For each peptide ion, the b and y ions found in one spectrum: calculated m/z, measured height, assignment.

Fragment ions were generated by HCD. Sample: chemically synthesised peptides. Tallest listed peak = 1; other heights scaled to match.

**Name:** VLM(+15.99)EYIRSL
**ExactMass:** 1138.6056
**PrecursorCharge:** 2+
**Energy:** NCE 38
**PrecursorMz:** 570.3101
Peak,MZ,norm. int.,assignment
1,132.102,0.059,y1
2,213.160,0.271,b2
3,219.134,0.035,y2
4,360.195,0.071,b3
5,375.235,0.329,y3
6,461.247,0.024,b7²⁺
7,488.319,0.329,y4
8,651.382,0.647,y5
9,780.425,1.000,y6
10,927.460,0.329,y7
11,1040.544,0.047,y8
//

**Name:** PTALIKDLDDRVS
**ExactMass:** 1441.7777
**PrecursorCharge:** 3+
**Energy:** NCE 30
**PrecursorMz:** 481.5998
Peak,MZ,norm. int.,assignment
1,106.050,0.200,y1
2,199.108,0.260,b2
3,270.145,0.170,b3
4,361.219,0.210,y3
5,370.221,0.210,b7²⁺
6,383.229,0.390,b4
7,474.243,0.350,y8²⁺
8,476.246,0.490,y4
9,496.313,0.070,b5
10,530.785,0.290,y9²⁺
11,587.327,0.310,y10²⁺
12,591.273,0.500,y5
13,622.846,0.790,y11²⁺
14,673.370,1.000,y12²⁺
15,704.357,0.400,y6
16,819.384,0.890,y7
17,947.479,0.460,y8
18,1060.563,0.070,y9
//

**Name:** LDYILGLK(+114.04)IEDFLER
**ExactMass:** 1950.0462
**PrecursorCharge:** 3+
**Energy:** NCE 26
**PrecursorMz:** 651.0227
Peak,MZ,norm. int.,assignment
1,175.119,0.070,y1
2,229.118,0.310,b2
3,304.162,0.070,y2
4,392.182,0.420,b3
5,417.246,0.100,y3
6,505.266,0.250,b4
7,564.314,0.090,y4
8,582.306,0.280,y8²⁺
9,618.350,0.120,b5
10,638.848,0.100,y9²⁺
11,667.359,0.640,y10²⁺
12,679.341,0.210,y5
13,723.901,1.000,y11²⁺
14,780.443,0.210,y12²⁺
15,808.384,0.370,y6
16,861.975,0.560,y13²⁺
17,919.488,0.410,y14²⁺
18,921.468,0.260,y7
19,1030.593,0.090,b8
20,1163.605,0.120,y8
//

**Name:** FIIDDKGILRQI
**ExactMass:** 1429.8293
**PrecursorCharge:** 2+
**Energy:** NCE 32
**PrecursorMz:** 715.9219
Peak,MZ,norm. int.,assignment
1,260.160,0.040,y2
2,261.160,0.900,b2
3,414.277,0.110,y7²⁺
4,416.262,0.180,y3
5,471.790,0.200,y8²⁺
6,489.271,0.070,b4
7,529.304,0.270,y9²⁺
8,585.846,0.770,y10²⁺
9,586.345,0.400,b10²⁺
10,604.298,0.060,b5
11,642.388,0.230,y11²⁺
12,650.375,0.060,b11²⁺
13,699.451,1.000,y6
14,732.393,0.020,b6
15,789.414,0.050,b7
16,827.546,0.600,y7
17,902.498,0.030,b8
18,942.573,0.450,y8
19,1015.582,0.020,b9
20,1057.600,0.730,y9
21,1170.684,0.680,y10
22,1171.683,0.320,b10
23,1283.768,0.020,y11
//

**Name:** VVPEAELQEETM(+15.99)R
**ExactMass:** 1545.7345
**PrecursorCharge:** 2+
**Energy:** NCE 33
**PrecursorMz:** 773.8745
Peak,MZ,norm. int.,assignment
1,175.119,0.090,y1
2,199.144,0.150,b2
3,322.154,0.040,y2
4,423.202,0.130,y3
5,461.719,0.020,y7²⁺
6,552.245,0.150,y4
7,625.319,0.020,b6
8,674.806,1.000,y11²⁺
9,681.287,0.290,y5
10,724.340,0.020,y12²⁺
11,809.346,0.390,y6
12,922.430,0.330,y7
13,1051.472,0.210,y8
14,1122.510,0.460,y9
15,1251.552,0.140,y10
16,1348.605,0.250,y11
//

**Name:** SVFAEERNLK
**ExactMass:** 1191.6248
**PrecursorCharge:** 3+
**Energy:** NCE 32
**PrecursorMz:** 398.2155
Peak,MZ,norm. int.,assignment
1,147.113,0.670,y1
2,187.108,0.350,b2
3,260.197,0.150,y2
4,330.195,0.100,y5²⁺
5,394.717,0.160,y6²⁺
6,430.235,0.520,y7²⁺
7,503.769,0.700,y8²⁺
8,530.341,0.190,y4
9,659.383,0.480,y5
10,788.426,0.980,y6
11,859.463,1.000,y7
12,1006.532,0.060,y8
//

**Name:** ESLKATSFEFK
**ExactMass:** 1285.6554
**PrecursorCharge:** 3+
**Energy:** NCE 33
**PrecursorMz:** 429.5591
Peak,MZ,norm. int.,assignment
1,147.113,0.540,y1
2,217.082,0.020,b2
3,285.650,0.090,y4²⁺
4,294.181,1.000,y2
5,423.224,0.330,y3
6,458.261,0.020,b4
7,479.256,0.080,y8²⁺
8,529.298,0.020,b5
9,535.798,0.010,y9²⁺
10,570.292,0.380,y4
11,579.314,0.020,y10²⁺
12,657.324,0.340,y5
13,717.378,0.010,b7
14,758.372,0.080,y6
15,829.409,0.130,y7
16,957.504,0.030,y8
//

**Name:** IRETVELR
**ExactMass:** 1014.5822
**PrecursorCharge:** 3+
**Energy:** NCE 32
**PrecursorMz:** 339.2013
Peak,MZ,norm. int.,assignment
1,175.119,0.730,y1
2,270.192,0.170,b2
3,288.203,0.900,y2
4,399.235,0.570,b3
5,417.246,1.000,y3
6,451.756,0.050,y7²⁺
7,500.283,0.680,b4
8,516.314,0.110,y4
9,599.351,0.050,b5
//

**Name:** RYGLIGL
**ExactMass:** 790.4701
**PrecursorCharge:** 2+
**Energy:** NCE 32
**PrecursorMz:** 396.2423
Peak,MZ,norm. int.,assignment
1,132.102,0.540,y1
2,189.123,0.550,y2
3,302.207,0.010,y3
4,377.193,0.150,b3
5,490.277,1.000,b4
6,603.361,0.350,b5
7,660.383,0.340,b6
//